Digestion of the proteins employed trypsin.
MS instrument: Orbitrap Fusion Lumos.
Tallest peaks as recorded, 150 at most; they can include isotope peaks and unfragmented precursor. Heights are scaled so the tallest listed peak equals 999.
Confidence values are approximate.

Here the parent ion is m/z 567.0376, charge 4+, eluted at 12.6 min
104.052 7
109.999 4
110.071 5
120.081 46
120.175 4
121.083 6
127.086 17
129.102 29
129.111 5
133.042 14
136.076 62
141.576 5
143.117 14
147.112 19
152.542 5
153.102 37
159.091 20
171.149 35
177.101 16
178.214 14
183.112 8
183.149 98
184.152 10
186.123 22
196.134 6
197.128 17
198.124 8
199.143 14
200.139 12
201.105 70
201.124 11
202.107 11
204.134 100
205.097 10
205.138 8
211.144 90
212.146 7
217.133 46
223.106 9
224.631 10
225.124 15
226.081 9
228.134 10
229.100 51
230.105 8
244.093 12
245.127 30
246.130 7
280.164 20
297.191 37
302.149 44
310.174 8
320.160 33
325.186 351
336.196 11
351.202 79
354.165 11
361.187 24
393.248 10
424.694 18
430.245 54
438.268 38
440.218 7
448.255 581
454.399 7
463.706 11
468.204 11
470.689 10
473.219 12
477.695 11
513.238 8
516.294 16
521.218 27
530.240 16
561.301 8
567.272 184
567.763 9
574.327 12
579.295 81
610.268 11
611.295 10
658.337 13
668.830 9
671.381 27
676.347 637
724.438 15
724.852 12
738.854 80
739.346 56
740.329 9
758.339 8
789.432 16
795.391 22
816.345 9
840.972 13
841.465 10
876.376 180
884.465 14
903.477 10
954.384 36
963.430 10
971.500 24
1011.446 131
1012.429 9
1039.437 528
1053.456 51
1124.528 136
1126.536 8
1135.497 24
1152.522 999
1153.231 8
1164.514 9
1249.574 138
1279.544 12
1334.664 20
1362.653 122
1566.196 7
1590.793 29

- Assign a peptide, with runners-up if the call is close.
  VVC[Carbamidomethyl]NHEHYIPLNLPMPFGK [99%]

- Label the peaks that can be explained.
  147.11: y1 +K, 204.13: y2 +G, 351.20: y3 +F, 448.26: y4 +P, 224.63: y4++, 579.30: y5 +M, 676.35: y6 +P, 789.43: y7 +L, 903.48: y8 +N, 199.14: b2 +VV, 473.22: b4 +C[Carbamidomethyl]N, 610.27: b5 +H, 876.38: b7 +EH, 1039.44: b8 +Y, 1152.52: b9 +I, 1249.57: b10 +P, 1362.65: b11 +L, 738.85: b12++ +N, 795.39: b13++ +L, 129.10: y1-H2O, 186.12: y2-H2O, 430.25: y4-H2O, 1135.50: b9-NH3, 171.15: a2, 1011.45: a8, 1124.53: a9, 1334.66: a11, 177.10: internal-FG-CO, 183.15: internal-IP-CO, 200.14: internal-LN-CO, 201.11: internal-PM-CO, 205.10: internal-FG, 211.14: internal-IP, 217.13: internal-PF-CO, 228.13: internal-LN, 229.10: internal-PM, 245.13: internal-PF, 302.15: internal-PFG, 325.19: internal-PLN, 438.27: internal-IPLN, 530.24: internal-PMPFG, 104.05: imm M, 110.07: imm H, 120.08: imm F, 133.04: imm C(cam), 136.08: imm Y, 121.08: imm F isotope, 184.15: internal-IP-CO isotope, 202.11: internal-PM-CO isotope, 205.14: y2 isotope, 212.15: internal-IP isotope, 230.11: internal-PM isotope, 246.13: internal-PF isotope

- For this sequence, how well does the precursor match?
  Calculated m/z: 567.0381; error: -1.0 ppm.

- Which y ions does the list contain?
  y1, y2, y3, y4, y5, y6, y7 and y8.

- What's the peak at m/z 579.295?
  m/z 579.295 is assigned as y5, that is, the last 5 residues (MPFGK), charge 1+.